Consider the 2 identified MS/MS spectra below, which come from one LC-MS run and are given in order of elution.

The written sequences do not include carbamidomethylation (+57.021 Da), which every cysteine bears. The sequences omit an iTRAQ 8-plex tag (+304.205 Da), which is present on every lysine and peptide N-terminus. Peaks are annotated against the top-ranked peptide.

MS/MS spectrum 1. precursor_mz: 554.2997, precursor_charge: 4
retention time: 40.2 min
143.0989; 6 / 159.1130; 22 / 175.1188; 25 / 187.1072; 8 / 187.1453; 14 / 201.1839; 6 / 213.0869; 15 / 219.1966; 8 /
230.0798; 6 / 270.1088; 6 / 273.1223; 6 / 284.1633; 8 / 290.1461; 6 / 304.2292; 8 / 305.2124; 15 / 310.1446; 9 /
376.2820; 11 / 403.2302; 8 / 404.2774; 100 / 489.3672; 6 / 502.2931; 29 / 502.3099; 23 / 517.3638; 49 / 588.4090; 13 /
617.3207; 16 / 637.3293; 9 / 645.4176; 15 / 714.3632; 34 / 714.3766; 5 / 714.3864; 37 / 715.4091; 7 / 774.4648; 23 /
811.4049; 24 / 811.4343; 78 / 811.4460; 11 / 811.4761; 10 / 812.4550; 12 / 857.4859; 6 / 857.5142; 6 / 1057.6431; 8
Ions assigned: 175.1188 is y1+ +R | 290.1461 is y2+ +D | 403.2302 is y3+ +L | 502.2931 is y4+ +V | 617.3207 is y5+ +D | 714.3766 is y6+ +P | 811.4343 is y7+ +P | 404.2774 is b1+ +V | 517.3638 is b2+ +L | 588.4090 is b3+ +A | 645.4176 is b4+ +G | 774.4648 is b5+ +E | 273.1223 is y2-NH3+ | 857.5142 is b6-H2O+ | 376.2820 is a1+ | 489.3672 is a2+ | 159.1130 is internal SV-CO | 187.1072 is internal SV | 213.0869 is internal DP | 305.2124 is intact tag
Suggested sequence: VLAGETLSVNDPPDVLDR
Match confidence: 99%

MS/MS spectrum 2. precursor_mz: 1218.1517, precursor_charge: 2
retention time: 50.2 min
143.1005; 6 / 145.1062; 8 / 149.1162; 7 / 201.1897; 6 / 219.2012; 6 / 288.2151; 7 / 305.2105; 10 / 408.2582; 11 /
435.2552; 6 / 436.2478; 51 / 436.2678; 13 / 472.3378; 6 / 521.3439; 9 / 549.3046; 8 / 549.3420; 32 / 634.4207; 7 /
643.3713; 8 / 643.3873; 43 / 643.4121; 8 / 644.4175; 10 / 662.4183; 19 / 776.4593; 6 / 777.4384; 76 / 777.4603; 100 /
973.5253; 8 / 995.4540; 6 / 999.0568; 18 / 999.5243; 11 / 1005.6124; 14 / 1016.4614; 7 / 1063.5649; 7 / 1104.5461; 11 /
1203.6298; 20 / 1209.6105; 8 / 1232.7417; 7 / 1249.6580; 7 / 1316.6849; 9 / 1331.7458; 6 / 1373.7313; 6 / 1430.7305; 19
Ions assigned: 643.3873 is y6+ | 973.5253 is y9+ +TND | 1104.5461 is y10+ +M | 1203.6298 is y11+ +V | 1316.6849 is y12+ +I | 1373.7313 is y13+ +G | 1430.7305 is y14+ +G | 436.2478 is b1+ +M | 549.3420 is b2+ +L | 662.4183 is b3+ +L | 777.4384 is b4+ +D | 1331.7458 is b10+ | 644.4175 is b3-H2O+ | 408.2582 is a1+ | 521.3439 is a2+ | 634.4207 is a3+ | 1209.6105 is parent-NH3++ | 305.2105 is intact tag
Suggested sequence: MLLDPMGGIVMTNDGNAILR
Match confidence: 99%

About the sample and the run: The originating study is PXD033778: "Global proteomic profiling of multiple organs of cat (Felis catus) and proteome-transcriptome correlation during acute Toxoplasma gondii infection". Derived from Felis catus. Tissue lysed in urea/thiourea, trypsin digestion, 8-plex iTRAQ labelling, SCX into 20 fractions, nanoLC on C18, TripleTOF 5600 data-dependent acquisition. Sample details: time: 7 days post-infection. Peptides were produced with trypsin as the protease. Data were collected on TripleTOF 5600.